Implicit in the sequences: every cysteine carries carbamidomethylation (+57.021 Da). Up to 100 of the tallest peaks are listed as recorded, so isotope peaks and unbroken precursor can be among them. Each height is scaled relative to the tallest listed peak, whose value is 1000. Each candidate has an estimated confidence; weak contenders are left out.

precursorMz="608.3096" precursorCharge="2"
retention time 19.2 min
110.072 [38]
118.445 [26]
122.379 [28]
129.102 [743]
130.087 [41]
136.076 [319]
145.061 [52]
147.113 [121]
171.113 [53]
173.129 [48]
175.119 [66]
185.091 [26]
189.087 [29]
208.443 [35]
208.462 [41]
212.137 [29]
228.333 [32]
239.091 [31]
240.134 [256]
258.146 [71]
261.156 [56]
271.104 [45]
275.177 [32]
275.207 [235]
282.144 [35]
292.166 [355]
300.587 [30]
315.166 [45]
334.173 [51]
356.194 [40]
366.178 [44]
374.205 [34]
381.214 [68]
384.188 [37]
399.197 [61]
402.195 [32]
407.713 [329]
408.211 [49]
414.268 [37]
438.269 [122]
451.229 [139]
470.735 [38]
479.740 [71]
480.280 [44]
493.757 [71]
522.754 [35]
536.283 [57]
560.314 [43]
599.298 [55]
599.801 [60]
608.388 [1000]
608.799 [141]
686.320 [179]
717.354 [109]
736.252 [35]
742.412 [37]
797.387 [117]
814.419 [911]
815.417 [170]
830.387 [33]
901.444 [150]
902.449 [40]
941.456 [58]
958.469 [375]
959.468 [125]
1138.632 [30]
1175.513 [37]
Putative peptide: GSLGSPGNRENK (99%)
Formula: C48H82N18O19
Calculated monoisotopic mass: 1214.6004 Da
Error: +3.5 ppm
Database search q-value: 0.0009
Protein: Harmonin (USH1C, Q9Y6N9)
Protein's organism: Homo sapiens
Residues whose order the peaks leave open: G1-S2, P6-E10
Explained peaks:
129.102,y_1-18
130.087,y_1-17
145.061,b_2
147.113,y_1
171.113,LG internal
185.091,SP internal
240.134,b_3-18
258.146,b_3
261.156,y_2
315.166,b_4
374.205,a_5
384.188,b_5-18
399.197,y_7-17^2
402.195,b_5
407.713,y_7^2
408.211,y_7^2 M+1
451.229,y_8^2
470.735,y_9-18^2
479.740,y_9^2
536.283,y_10^2
599.298,prec-18^2
599.801,prec-17^2
797.387,y_7-17
814.419,y_7
815.417,y_7 M+1
901.444,y_8
902.449,y_8 M+1
941.456,y_9-17
958.469,y_9
959.468,y_9 M+1

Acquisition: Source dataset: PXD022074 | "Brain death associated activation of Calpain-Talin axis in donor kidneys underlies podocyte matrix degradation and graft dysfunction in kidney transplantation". Sample: Homo sapiens. Recorded for this sample: run type: fraction series; material: kidney cortex biopsy, pooled; fraction: gel slice 11. Protease used: trypsin. Measured on Q Exactive HF.